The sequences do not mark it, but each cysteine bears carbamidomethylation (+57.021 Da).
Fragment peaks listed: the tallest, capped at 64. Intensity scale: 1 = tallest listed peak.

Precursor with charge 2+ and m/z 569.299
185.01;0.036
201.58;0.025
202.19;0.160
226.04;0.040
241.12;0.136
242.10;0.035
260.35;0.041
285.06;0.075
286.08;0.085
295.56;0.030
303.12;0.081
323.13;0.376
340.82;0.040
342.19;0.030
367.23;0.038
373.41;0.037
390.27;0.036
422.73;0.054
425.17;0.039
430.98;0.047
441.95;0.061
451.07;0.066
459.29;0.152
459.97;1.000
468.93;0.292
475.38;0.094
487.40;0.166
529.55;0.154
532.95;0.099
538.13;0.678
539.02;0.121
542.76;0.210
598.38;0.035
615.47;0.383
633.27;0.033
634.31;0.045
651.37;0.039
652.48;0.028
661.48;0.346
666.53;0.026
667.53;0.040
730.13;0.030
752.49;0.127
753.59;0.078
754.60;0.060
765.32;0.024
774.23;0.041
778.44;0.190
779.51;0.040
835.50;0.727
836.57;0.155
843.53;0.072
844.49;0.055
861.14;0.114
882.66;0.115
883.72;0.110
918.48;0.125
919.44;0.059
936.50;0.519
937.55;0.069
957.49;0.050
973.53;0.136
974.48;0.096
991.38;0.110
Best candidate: SNTGYQNLLK (0.99)
Matched intensity: 54%; Bond coverage: 8 of 9; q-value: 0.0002; Taxon: Bacillus subtilis; Observed mass: 1136.583 Da; Residues whose order the peaks leave open: S1-N2
Matched peaks:
260.35	y2
373.41	y3
487.40	y4
615.47	y5
778.44	y6
835.50	y7
936.50	y8
468.93	y8++
202.19	b2
303.12	b3
651.37	b6
765.32	b7
991.38	b9
598.38	y5-NH3
918.48	y8-H2O
459.97	y8-H2O++
185.01	b2-NH3
285.06	b3-H2O
286.08	b3-NH3
342.19	b4-H2O
633.27	b6-H2O
634.31	b6-NH3
973.53	b9-H2O
779.51	y6 isotope
836.57	y7 isotope
937.55	y8 isotope

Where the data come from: Origin (species): Bacillus subtilis subsp. subtilis str. 168. The sample: strain: 168; material: cells; medium: LB; extract: anti-FLAG affinity pull-down, in-gel tryptic digest. Enzyme used for proteolysis: trypsin. These spectra were measured on Q Exactive Plus. Fragments were measured at unit resolution, so match them within 0.5 m/z.